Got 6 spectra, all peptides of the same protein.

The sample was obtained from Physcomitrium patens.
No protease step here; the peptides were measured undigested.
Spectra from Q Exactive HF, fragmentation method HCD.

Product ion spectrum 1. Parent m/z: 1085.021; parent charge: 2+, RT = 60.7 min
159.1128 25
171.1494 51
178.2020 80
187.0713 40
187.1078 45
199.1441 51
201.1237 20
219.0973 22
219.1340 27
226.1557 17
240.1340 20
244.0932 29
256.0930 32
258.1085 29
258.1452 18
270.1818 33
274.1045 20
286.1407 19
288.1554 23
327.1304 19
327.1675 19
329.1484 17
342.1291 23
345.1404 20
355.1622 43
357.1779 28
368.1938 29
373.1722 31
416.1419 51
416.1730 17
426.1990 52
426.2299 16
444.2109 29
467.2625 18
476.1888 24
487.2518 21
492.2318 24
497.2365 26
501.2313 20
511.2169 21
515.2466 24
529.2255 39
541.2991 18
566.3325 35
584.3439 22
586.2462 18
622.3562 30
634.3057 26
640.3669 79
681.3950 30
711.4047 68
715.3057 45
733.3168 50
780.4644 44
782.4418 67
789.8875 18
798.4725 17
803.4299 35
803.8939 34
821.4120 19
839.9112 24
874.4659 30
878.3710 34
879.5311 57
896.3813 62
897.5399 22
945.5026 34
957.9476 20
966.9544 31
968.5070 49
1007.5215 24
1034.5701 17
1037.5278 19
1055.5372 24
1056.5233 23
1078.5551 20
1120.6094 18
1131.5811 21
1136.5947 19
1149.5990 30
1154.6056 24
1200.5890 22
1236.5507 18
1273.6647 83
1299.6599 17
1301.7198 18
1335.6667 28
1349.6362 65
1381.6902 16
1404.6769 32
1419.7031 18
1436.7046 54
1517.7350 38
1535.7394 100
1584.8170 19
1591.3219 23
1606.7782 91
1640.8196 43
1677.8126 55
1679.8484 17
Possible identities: {"GDDGALGFYPKDISVAAGESVT": "secure"}
Explained peaks: 1535.7394 b15+, 1606.7782 b16+, 1273.6647 y13+, 640.3669 PKDISV internal, 1349.6362 b13+, 896.3813 b9+, 1677.8126 b17+, 416.1419 b5+, 733.3168 b8+, 715.3057 b8-H2O+, 1640.8196 y16+, 529.2255 b6+, 1517.7350 b15-H2O+, 803.8939 b16++, 878.3710 b9-H2O+, 256.0930 GES-H2O internal, 373.1722 GESV internal, 966.9544 b20-H2O++, 244.0932 DGA internal, 258.1085 AGE internal, 357.1779 DGAL internal, 219.1340 y2+, 634.3057 y7+, 492.2318 y5+, 288.1554 y3-H2O+, 511.2169 b6-H2O+, 274.1045 GES internal, 501.2313 a6+, 240.1340 SVA-H2O internal, 345.1404 AGES internal, 201.1237 y2-H2O+, 586.2462 b7+, 258.1452 SVA internal, 1419.7031 y14-NH3+, 541.2991 PKDIS internal, 1236.5507 b12+, 329.1484 AAGE internal

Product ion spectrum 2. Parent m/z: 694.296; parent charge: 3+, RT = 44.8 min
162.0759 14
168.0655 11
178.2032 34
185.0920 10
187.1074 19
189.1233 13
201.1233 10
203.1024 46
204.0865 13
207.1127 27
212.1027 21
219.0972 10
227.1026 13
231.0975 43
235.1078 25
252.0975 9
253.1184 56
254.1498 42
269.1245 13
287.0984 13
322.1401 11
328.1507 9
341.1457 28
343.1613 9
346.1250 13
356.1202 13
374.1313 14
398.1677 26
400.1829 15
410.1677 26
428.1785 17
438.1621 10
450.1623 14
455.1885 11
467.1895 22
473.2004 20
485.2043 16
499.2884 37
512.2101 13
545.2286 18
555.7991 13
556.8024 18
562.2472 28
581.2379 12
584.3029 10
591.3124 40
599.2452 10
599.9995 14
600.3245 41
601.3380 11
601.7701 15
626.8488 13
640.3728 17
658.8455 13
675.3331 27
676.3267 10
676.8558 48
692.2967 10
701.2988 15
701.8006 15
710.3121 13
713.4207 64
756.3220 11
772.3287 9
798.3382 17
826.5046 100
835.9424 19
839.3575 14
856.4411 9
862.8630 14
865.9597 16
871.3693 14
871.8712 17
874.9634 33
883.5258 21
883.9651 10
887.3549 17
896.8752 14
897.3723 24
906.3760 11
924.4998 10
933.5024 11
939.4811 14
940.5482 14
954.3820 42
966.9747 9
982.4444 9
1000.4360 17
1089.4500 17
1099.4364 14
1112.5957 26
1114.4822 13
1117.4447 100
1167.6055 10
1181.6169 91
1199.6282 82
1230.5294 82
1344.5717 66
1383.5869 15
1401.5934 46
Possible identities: {"TEDINHEDYLNGPNESFS": "secure"}
Explained peaks: 1117.4447 b9+, 1230.5294 b10+, 1344.5717 b11+, 253.1184 y2+, 203.1024 a2+, 1401.5934 b12+, 231.0975 b2+, 954.3820 b8+, 341.1457 PNE internal, 398.1677 GPNE internal, 235.1078 y2-H2O+, 798.3382 b14-NH3++, 428.1785 PNES internal, 871.8712 b15++ M+1, 1089.4500 a9+, 701.8006 b12++ M+1, 701.2988 b12++, 1383.5869 b12-H2O+, 862.8630 b15-NH3++, 871.3693 b15++, 839.3575 b7+, 1099.4364 b9-H2O+, 269.1245 NGP internal, 710.3121 b6+, 346.1250 b3+, 322.1401 y3-H2O+, 906.3760 b16-NH3++, 692.2967 b6-H2O+, 343.1613 DIN internal
Apparently also in the isolation window: KEGAITIIGGGDSVA [z=2] - 189.1233 y2+, 499.2884 b5+, 562.2472 y7+, 675.3331 y8+, 713.4207 b7+, 826.5046 b8+, 883.5258 b9+, 940.5482 b10+, 1112.5957 b12+, 1199.6282 b13+

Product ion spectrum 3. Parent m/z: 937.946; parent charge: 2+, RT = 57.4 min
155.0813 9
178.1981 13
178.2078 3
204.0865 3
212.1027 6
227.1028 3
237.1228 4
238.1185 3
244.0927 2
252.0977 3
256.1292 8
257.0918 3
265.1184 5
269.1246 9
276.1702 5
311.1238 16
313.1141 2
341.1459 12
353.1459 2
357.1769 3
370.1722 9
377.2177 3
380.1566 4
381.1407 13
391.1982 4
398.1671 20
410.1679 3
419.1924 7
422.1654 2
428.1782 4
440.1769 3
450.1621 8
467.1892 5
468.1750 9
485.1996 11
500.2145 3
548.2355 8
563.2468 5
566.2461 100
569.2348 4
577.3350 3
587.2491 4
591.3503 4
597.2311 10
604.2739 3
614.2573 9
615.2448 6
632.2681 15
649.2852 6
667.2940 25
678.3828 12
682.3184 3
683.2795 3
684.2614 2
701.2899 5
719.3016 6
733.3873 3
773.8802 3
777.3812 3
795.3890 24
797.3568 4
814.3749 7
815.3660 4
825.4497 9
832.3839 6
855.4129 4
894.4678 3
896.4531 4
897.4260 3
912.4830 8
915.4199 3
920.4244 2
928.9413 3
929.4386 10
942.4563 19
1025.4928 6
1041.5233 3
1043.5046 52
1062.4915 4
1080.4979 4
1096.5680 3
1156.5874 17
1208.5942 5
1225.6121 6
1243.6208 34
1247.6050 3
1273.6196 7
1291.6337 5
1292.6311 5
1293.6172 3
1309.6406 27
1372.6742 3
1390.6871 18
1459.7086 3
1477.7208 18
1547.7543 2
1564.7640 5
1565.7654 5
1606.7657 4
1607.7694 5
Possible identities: {"GPNESFSITFKTPGTYE": "secure"}
Explained peaks: 566.2461 y5+, 1043.5046 y9+, 1243.6208 y11+, 1309.6406 b12+, 667.2940 y6+, 795.3890 y7+, 398.1671 b4+, 942.4563 y8+, 1477.7208 y13+, 1390.6871 y12+, 1156.5874 y10+, 311.1238 y2+, 632.2681 b6+, 381.1407 b4-NH3+, 341.1459 PNE internal, 485.1996 b5+, 929.4386 parent-NH3++, 155.0813 b2+, 370.1722 a4+, 269.1246 b3+, 468.1750 b5-NH3+, 614.2573 b6-H2O+, 256.1292 TPG internal, 548.2355 y5-H2O+, 419.1924 PGTY internal, 814.3749 b8-H2O+, 649.2852 y6-H2O+, 719.3016 b7+, 1025.4928 y9-H2O+, 1225.6121 y11-H2O+, 615.2448 b6-NH3+, 212.1027 PN internal, 832.3839 b8+, 1292.6311 b12-H2O+ M+1, 1607.7694 y14+ M+1, 1291.6337 b12-H2O+, 265.1184 TY internal, 701.2899 b7-H2O+, 467.1892 b5-H2O+, 1208.5942 b11+, 1565.7654 b15+ M+1, 1564.7640 b15+, 276.1702 FK internal, 380.1566 b4-H2O+, 1606.7657 y14+, 855.4129 b16-H2O++, 428.1782 PNES internal, 1062.4915 b10-H2O+, 237.1228 TY-CO internal, 1080.4979 b10+, 773.8802 b15-H2O++, 604.2739 a6+, 928.9413 parent-H2O++, 252.0977 b3-NH3+, 915.4199 b9-H2O+, 377.2177 TFK internal, 777.3812 y7-H2O+, 238.1185 TPG-H2O internal, 1372.6742 y12-H2O+, 1459.7086 y13-H2O+, 357.1769 TPGT internal, 244.0927 NE internal

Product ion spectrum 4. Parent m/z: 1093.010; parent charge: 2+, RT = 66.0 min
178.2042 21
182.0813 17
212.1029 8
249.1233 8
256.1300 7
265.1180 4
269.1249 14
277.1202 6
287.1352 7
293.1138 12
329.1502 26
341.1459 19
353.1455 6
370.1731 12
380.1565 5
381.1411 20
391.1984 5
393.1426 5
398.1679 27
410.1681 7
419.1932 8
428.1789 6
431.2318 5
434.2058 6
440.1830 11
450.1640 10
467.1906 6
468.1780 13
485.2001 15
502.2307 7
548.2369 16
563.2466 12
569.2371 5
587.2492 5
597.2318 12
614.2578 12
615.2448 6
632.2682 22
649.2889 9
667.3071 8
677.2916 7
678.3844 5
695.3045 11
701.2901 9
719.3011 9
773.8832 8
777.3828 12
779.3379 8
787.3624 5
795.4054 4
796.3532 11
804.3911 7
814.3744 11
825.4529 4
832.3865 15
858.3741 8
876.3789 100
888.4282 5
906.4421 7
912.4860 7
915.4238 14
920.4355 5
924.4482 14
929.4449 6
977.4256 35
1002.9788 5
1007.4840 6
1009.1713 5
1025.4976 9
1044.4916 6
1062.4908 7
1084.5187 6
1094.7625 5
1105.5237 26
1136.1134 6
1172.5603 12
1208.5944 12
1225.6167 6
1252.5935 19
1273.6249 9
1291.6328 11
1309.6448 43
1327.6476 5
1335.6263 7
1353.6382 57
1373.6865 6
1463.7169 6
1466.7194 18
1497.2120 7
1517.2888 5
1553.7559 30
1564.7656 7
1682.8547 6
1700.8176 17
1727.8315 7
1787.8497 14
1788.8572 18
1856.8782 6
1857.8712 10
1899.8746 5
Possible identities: {"GPNESFSITFKTPGTYEFY": "secure"}
Explained peaks: 876.3789 y7+, 1353.6382 y11+, 1309.6448 b12+, 977.4256 y8+, 1553.7559 y13+, 398.1679 b4+, 329.1502 y2+, 1105.5237 y9+, 632.2682 b6+, 381.1411 b4-NH3+, 341.1459 PNE internal, 1252.5935 y10+, 1788.8572 y15+ M+1, 1466.7194 y12+, 182.0813 y1+, 1700.8176 y14+, 548.2369 PGTYE internal, 832.3865 b8+, 485.2001 b5+, 1787.8497 y15+, 269.1249 b3+, 915.4238 b9-H2O+, 468.1780 b5-NH3+, 1208.5944 b11+, 370.1731 a4+, 777.3828 y13++, 293.1138 YE internal, 614.2578 b6-H2O+, 1291.6328 b12-H2O+, 814.3744 b8-H2O+, 695.3045 PGTYEF internal, 440.1830 y3-H2O+, 1857.8712 b17+ M+1, 701.2901 b7-H2O+, 719.3011 b7+, 249.1233 TF internal, 858.3741 y7-H2O+, 419.1932 PGTY internal, 773.8832 b15-H2O++, 212.1029 PN internal, 1335.6263 y11-H2O+, 1564.7656 b15+, 1062.4908 b10-H2O+, 1727.8315 b16+, 256.1300 TPG internal, 804.3911 a8+, 1856.8782 b17+, 467.1906 b5-H2O+, 615.2448 b6-NH3+, 1463.7169 b14+, 277.1202 EF internal, 428.1789 PNES internal, 920.4355 b17-NH3++, 1899.8746 y16-NH3+, 380.1565 b4-H2O+, 265.1180 TY internal

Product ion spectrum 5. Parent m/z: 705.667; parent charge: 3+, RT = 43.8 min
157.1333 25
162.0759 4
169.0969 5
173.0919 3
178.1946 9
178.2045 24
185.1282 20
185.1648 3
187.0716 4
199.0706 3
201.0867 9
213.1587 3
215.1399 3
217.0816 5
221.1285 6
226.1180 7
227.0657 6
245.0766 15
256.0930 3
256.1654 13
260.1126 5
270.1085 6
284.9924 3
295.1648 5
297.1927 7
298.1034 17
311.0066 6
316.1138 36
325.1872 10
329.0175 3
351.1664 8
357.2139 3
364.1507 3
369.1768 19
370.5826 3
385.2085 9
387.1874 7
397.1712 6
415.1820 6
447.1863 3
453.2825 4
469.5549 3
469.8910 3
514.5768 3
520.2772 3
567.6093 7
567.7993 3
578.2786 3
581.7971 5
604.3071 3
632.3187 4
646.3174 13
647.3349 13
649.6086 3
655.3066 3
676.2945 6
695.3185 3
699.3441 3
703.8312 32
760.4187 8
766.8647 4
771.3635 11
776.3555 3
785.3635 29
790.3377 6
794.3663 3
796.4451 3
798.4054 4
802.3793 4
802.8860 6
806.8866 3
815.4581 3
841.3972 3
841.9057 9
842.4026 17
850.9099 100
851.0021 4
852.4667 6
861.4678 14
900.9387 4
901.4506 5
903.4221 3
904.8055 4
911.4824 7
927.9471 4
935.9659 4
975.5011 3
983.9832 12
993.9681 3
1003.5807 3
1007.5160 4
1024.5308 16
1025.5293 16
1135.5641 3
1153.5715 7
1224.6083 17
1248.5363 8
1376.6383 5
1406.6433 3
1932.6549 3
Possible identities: {"EDAVPAGVKTEDINHEDYL": "secure"}
Explained peaks: 850.9099 y15++, 316.1138 b3+, 842.4026 y15-NH3++, 298.1034 b3-H2O+, 245.0766 b2+, 325.1872 VPAG internal, 841.9057 y15-H2O++, 1248.5363 y10+, 387.1874 a4+, 226.1180 PAG internal, 802.8860 y14++ M+1, 227.0657 b2-H2O+, 415.1820 b4+, 790.3377 y6+, 397.1712 b4-H2O+, 676.2945 y5+, 1376.6383 y11+, 295.1648 y2+, 217.0816 a2+, 802.3793 y14++, 766.8647 y13++, 935.9659 y17++, 453.2825 PAGVK internal, 903.4221 y7+

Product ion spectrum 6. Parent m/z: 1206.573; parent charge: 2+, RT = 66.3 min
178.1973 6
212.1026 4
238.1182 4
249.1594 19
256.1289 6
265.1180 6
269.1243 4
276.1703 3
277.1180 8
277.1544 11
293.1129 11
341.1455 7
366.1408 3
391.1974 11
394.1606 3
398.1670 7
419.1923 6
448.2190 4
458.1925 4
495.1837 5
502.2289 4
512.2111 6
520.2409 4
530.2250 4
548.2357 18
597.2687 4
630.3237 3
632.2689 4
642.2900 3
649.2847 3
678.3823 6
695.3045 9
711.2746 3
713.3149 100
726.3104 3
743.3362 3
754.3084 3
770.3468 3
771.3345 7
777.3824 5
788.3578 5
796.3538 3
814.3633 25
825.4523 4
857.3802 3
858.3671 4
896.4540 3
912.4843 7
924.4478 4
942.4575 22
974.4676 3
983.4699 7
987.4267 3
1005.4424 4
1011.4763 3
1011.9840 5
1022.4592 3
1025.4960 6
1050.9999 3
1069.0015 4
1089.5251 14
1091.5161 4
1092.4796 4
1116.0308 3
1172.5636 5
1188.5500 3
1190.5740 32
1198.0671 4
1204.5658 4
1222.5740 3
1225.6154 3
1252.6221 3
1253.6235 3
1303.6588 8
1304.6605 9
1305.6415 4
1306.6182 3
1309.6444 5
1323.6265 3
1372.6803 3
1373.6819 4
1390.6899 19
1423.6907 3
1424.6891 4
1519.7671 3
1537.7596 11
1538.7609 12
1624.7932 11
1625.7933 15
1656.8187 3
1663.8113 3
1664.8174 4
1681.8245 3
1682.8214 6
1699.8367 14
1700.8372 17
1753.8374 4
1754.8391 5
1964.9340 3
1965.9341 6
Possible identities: {"YLNGPNESFSITFKTPGTYEF": "secure"}
Explained peaks: 713.3149 y6+, 1190.5740 y10+, 814.3633 y7+, 942.4575 y8+, 1390.6899 y12+, 249.1594 a2+, 548.2357 PGTYE internal, 1700.8372 b15+ M+1, 1625.7933 y14+ M+1, 1089.5251 y9+, 1699.8367 b15+, 1538.7609 y13+ M+1, 1624.7932 y14+, 293.1129 YE internal, 277.1544 b2+, 391.1974 b3+, 1537.7596 y13+, 1304.6605 y11+ M+1, 695.3045 y6-H2O+, 1303.6588 y11+, 277.1180 y2-H2O+, 771.3345 b7-NH3+, 341.1455 PNE internal, 398.1670 GPNE internal, 419.1923 PGTY internal, 256.1289 TPG internal, 265.1180 TY internal, 1965.9341 y17+ M+1, 1682.8214 b15-NH3+, 1754.8391 y15+ M+1, 1172.5636 y10-H2O+, 788.3578 b7+, 1011.9840 y18++ M+1, 1198.0671 parent-NH3++, 1753.8374 y15+, 924.4478 y8-H2O+, 212.1026 PN internal, 1204.5658 b11-H2O+, 448.2190 b4+, 269.1243 NGP internal, 238.1182 TPG-H2O internal, 458.1925 y3+, 1373.6819 y12-H2O+ M+1, 858.3671 b8-NH3+, 1222.5740 b11+, 1681.8245 b15-H2O+, 796.3538 y7-H2O+, 1022.4592 b9+, 642.2900 b6-NH3+, 770.3468 b7-H2O+, 394.1606 TYE internal, 1964.9340 y17+, 857.3802 b8-H2O+, 1011.4763 y18++, 1372.6803 y12-H2O+, 1116.0308 y20-H2O++, 276.1703 FK internal, 1323.6265 b12+, 1050.9999 b19-NH3++

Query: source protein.
Plastocyanin, chloroplastic (PETE, Q9SXW9).

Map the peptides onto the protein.
GDDGALGFYPKDISVAAGESVT (78-99), EDAVPAGVKTEDINHEDYL (114-132), TEDINHEDYLNGPNESFS (123-140), YLNGPNESFSITFKTPGTYEF (131-151), GPNESFSITFKTPGTYE (134-150), GPNESFSITFKTPGTYEFY (134-152).

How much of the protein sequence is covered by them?
Together they cover 61 out of 168 residues (36%).